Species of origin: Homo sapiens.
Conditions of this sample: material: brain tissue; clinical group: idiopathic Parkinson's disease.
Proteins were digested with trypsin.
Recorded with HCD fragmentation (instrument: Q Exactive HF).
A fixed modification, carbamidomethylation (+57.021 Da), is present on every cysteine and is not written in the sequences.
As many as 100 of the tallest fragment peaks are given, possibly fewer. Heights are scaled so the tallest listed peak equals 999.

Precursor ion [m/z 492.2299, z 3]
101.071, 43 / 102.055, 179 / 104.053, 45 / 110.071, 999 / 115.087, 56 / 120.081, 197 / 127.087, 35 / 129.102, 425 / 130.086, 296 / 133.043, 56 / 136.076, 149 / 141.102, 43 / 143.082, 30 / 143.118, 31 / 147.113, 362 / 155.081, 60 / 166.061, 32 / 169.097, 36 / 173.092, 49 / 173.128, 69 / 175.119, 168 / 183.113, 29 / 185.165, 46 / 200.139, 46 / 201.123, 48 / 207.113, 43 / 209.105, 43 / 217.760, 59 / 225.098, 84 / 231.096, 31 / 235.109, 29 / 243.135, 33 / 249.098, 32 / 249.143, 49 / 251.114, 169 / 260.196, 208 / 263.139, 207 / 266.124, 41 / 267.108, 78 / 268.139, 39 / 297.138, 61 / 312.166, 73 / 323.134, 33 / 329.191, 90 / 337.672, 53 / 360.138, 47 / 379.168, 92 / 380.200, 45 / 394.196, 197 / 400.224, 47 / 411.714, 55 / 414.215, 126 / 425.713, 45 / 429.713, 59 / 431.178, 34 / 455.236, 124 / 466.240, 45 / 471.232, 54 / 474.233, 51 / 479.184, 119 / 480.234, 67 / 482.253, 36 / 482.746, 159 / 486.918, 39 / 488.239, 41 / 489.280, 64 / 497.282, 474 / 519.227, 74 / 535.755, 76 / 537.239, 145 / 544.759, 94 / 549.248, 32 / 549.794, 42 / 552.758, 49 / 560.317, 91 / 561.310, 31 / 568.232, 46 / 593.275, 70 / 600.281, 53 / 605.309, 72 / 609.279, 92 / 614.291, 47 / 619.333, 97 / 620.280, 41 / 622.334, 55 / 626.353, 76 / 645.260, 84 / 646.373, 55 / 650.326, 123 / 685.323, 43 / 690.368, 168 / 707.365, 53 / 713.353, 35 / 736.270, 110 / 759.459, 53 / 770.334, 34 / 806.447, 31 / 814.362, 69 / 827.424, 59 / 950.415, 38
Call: HEPDPCLEPAPGR
Est. probability: 0.99
Mods: only the fixed ones; Error: +0.5 ppm; From protein: Serine/threonine-protein kinase BRSK1 (BRSK1, Q8TDC3); Order not shown by the fragments: H1-E2, P3-D4, P5-C6, L7-E8, P11-G12
Annotated peaks: Imm-E 102.055 | Imm-H 110.071 | Imm-C(cam) 133.043 | y1 175.119 | b4-H2O²⁺ 231.096 | b2-H2O 249.098 | y5²⁺ 249.143 | b2 267.108 | y3-NH3 312.166 | y3 329.191 | y4 400.224 | b4 479.184 | y5 497.282 | b6 736.270